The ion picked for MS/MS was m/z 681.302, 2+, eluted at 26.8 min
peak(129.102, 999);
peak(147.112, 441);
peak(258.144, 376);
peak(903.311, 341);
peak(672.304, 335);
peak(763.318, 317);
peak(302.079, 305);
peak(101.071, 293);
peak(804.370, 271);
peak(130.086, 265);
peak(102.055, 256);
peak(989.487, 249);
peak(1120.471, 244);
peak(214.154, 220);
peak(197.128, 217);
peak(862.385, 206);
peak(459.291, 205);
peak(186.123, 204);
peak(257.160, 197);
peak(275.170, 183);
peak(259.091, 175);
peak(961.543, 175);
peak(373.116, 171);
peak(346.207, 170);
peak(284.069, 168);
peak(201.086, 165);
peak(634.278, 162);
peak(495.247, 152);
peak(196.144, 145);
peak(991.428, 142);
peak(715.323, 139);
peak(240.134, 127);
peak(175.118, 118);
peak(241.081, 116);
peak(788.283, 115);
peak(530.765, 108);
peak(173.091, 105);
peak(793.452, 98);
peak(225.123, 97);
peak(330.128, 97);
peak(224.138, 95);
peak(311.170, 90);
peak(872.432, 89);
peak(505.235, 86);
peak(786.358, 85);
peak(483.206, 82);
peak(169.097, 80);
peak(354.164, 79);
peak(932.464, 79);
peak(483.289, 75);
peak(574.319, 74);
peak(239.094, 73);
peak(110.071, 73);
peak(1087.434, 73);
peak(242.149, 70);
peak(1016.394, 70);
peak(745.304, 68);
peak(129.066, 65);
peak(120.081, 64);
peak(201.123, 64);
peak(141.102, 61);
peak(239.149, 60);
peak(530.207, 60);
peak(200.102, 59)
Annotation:
129.102 y1-H2O
147.112 y1
258.144 y2-NH3
903.311 b9
302.079 b3
101.071 Q immonium
804.370 y7
130.086 y1-NH3
989.487 y9
459.291 y4
257.160 y2-H2O
275.170 y2
373.116 b4
346.207 y3
284.069 b3-H2O
495.247 y9++
788.283 b8
530.765 y10++
786.358 y7-H2O
932.464 y8
574.319 y5
1087.434 b11
1016.394 b10
200.102 internal-AAG
Candidate: C[+39.9949]SAAGKDDDLAQK, probability 70%

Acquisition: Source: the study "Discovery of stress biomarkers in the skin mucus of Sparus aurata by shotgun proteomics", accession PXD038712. The specimen is from Sparus aurata. Sample details: material: skin mucus; treatment: hypoxia. Digestion of the proteins employed trypsin. MS used: Q Exactive.